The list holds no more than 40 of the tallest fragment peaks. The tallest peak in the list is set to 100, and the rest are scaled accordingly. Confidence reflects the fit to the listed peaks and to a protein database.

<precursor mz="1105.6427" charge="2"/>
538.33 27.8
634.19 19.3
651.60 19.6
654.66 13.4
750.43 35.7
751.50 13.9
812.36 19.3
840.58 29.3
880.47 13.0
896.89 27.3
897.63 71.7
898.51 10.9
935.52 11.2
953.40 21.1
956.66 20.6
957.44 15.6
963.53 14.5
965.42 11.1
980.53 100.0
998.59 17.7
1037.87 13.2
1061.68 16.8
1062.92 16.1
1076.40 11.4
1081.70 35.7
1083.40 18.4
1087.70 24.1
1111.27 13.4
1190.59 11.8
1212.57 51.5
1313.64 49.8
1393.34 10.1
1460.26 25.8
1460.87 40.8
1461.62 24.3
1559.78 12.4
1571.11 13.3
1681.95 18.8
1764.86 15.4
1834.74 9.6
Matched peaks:
ion	m/z
b5	538.33
b6-17	634.19
b6	651.60
b7	750.43
b7 13C	751.50
b8-17	880.47
b8	897.63
b8 13C	898.51
b9-18	980.53
b9	998.59
b11-18	1190.59
y11	1212.57
y12	1313.64
y13	1460.87
y14	1559.78
b16	1764.86
Candidate sequences:
1. [Delta:H(2)C(2)]-LNGQVLVFTLPLTDQVSVIK (long shot)
Observed mass: 2209.271 Da

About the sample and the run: organism=Homo sapiens. Sample details: strain: MCF-7; material: cells; extract: immunoprecipitate, in-gel trypsin digest. Digestion: trypsin. Expect fragment mass errors of up to 0.5 m/z.